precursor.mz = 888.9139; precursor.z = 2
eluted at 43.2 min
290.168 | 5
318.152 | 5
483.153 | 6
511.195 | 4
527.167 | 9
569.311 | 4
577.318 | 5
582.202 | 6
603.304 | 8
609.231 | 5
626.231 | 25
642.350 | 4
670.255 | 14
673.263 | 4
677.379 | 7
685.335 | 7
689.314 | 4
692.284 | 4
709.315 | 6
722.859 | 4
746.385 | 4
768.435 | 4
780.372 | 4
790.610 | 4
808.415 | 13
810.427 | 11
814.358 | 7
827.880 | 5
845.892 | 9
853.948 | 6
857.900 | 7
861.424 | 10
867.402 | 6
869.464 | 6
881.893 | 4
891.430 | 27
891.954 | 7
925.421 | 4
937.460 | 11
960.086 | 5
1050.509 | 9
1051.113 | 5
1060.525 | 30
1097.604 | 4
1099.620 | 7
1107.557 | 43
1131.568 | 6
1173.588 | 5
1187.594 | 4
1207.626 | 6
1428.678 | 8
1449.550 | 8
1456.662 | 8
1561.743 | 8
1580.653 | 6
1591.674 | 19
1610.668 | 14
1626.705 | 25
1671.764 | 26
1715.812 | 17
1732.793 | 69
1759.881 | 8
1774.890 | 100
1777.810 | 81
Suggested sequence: TNTTEVGLEMQFLNR and an aluminium ion in place of three protons (+23.958 Da), position not fixed by the fragments
P(correct): 40%
Marked peaks: b6 670.255, y5 677.379, y6 808.415, y7 937.460, y9 1107.557, y13 1561.743

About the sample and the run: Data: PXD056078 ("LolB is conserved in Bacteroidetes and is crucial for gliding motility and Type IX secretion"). Biological source: Flavobacterium johnsoniae. Proteolytic enzyme: trypsin. The peptides were measured on timsTOF Pro.